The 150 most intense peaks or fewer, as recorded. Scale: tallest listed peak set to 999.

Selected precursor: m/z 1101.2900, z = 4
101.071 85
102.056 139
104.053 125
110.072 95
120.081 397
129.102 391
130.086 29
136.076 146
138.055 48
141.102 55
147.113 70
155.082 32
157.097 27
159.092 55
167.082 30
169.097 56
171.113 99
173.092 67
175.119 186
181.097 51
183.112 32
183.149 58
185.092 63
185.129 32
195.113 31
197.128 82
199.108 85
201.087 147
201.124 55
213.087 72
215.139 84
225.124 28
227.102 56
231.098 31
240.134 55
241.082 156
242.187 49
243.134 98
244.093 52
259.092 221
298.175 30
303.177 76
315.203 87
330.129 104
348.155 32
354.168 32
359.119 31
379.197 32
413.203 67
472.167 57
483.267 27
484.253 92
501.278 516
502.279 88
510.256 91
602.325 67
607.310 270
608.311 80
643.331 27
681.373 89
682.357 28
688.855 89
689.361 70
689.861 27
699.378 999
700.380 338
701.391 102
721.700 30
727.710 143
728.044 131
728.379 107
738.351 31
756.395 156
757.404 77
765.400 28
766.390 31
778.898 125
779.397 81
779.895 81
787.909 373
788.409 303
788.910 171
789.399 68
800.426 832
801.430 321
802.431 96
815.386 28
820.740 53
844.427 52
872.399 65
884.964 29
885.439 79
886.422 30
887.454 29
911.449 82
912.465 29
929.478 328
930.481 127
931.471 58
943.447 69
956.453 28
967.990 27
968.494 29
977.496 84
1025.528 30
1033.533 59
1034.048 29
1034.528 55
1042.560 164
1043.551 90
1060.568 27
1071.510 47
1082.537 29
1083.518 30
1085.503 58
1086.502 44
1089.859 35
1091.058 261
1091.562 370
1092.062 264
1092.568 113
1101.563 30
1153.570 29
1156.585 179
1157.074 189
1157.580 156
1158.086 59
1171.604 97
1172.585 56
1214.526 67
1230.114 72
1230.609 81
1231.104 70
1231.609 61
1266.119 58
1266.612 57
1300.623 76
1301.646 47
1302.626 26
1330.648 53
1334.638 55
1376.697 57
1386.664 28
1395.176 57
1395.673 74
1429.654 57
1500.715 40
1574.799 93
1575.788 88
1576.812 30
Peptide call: LKGLGC(cam)QTLGPHNPTPPPSLDMFAEELAEEELETPTPTQR with an M+1 precursor
Posterior probability: 90%
Other candidates: none in contention
Molecular formula: C191H302N50O65S2
Bond coverage: 22 of 39
Protein: CD2 antigen cytoplasmic tail-binding protein 2 (CD2BP2, O95400)
Species: Homo sapiens
Order taken from the database: L1-K2, G3-L4, G5-Q7, T8-N13, P14-T15, P18-L20, A24-L27, P37-T38
Identified fragments:
101.071 → Q immonium
102.056 → E immonium
104.053 → M immonium
110.072 → H immonium
120.081 → F immonium
141.102 → b3-H2O(2+)
155.082 → internal GP
157.097 → internal PS-CO
167.082 → internal PS-H2O
171.113 → internal GL
173.092 → internal AE-CO
175.119 → y1
181.097 → internal PT-H2O
183.112 → internal SL-H2O
185.092 → internal PS
185.129 → internal LA
195.113 → internal PP
197.128 → internal TL-H2O
199.108 → internal PT
201.087 → internal AE
201.124 → internal SL
213.087 → internal ET-H2O
215.139 → internal TL
225.124 → internal EL-H2O
231.098 → internal ET
241.082 → internal EE-H2O
242.187 → b2
243.134 → internal EL
259.092 → internal EE
298.175 → internal PSL
303.177 → y2
330.129 → internal AEE
348.155 → internal FAE
379.197 → b7(2+)
413.203 → internal PSLD
483.267 → y4-H2O
484.253 → y4-NH3
501.278 → y4
502.279 → y4+i
510.256 → internal PPSLD
602.325 → y5
607.310 → internal PPPSLD
608.311 → internal PPPSLD+i
681.373 → y6-H2O
682.357 → y6-NH3
688.855 → b13(2+)
689.361 → b13(2+)+i
689.861 → b13(2+)+2i
699.378 → y6
700.380 → y6+i
727.710 → b21(3+)
728.044 → b21(3+)+i
728.379 → b21(3+)+2i
778.898 → b15-H2O(2+)
779.397 → b15-H2O(2+)+i
779.895 → b15-H2O(2+)+2i
787.909 → b15(2+)
788.409 → b15(2+)+i
788.910 → b15(2+)+2i
800.426 → y7
801.430 → y7+i
802.431 → y7+2i
884.964 → b17(2+)
911.449 → y8-H2O
929.478 → y8
930.481 → y8+i
967.990 → b19-H2O(2+)
968.494 → b19-H2O(2+)+i
1025.528 → y9-NH3
1033.533 → b20(2+)
1042.560 → y9
1082.537 → b21-NH3(2+)
1091.058 → b21(2+)
1091.562 → b21(2+)+i
1092.062 → b21(2+)+2i
1092.568 → b21(2+)+3i
1153.570 → y10-H2O
1156.585 → b22(2+)
1171.604 → y10
1230.114 → b23(2+)
1230.609 → b23(2+)+i
1231.104 → b23(2+)+2i
1231.609 → b23(2+)+3i
1300.623 → y11
1330.648 → y36(3+)
1376.697 → b13
1429.654 → y12
1500.715 → y13
1574.799 → b15

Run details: The material is from Homo sapiens. The sample: material: peripheral blood mononuclear cells; treatment: inflammatory stimulation; extract: nuclear proteins; method: Q Exactive LC-MS/MS. The digestion used trypsin. Fragmentation = HCD.